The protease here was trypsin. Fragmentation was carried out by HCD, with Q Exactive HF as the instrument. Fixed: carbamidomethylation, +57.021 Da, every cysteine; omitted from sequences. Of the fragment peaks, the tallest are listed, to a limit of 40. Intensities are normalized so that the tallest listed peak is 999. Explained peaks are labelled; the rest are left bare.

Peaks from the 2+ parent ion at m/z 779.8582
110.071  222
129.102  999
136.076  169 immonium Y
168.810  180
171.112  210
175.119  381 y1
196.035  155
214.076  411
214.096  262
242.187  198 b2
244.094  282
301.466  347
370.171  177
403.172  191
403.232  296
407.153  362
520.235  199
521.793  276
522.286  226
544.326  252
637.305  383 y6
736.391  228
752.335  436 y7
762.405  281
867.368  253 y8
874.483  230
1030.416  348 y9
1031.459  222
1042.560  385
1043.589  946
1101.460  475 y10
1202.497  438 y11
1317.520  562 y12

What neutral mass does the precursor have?
1557.702 Da, obtained as 2 × (m/z − 1.00728).

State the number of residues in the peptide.
Number of residues: 14.

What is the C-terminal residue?
Arginine [R].

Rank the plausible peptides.
KLDTAYDDFGNSGR, very strong

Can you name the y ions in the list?
y1, y6, y7, y8, y9, y10, y11 and y12.